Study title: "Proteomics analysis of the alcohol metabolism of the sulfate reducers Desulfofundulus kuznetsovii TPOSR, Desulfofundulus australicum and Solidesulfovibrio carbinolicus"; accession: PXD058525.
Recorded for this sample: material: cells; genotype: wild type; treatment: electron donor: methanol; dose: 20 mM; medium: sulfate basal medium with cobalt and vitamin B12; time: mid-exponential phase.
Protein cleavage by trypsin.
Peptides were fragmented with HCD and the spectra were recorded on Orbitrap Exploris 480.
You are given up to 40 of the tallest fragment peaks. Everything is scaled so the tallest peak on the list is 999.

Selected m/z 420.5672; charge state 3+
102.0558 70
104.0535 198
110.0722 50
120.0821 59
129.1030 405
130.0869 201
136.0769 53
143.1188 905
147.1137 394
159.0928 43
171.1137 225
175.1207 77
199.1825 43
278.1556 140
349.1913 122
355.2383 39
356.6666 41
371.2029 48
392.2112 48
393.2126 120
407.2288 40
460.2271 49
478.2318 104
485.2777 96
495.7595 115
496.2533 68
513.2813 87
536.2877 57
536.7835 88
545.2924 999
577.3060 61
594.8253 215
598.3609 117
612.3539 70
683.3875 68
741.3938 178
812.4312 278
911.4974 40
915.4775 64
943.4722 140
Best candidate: AVVRQEVEAMK
Match confidence: firm, 99%
Elemental formula: C53H94N16O17S; Theoretical neutral mass: 1258.6704 Da; Intensity explained: 73%; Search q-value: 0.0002; Protein match: Glutamate synthase (NADPH), homotetrameric (gltA, A0A4P6HJ32); Observed mass: 1258.680 Da
Explained peaks: 102.06 (immonium E); 104.05 (immonium M); 129.10 (y1-H2O); 130.09 (y1-NH3); 143.12 (a2); 147.11 (y1); 171.11 (b2); 278.16 (y2); 349.19 (y3); 460.23 (y4-H2O); 478.23 (y4); 495.76 (y8(2+)); 513.28 (internal VRQE); 536.29 (y9-H2O(2+)); 536.78 (y9-NH3(2+)); 545.29 (y9(2+)); 577.31 (y5); 594.83 (y10(2+)); 683.39 (b6); 911.50 (b8)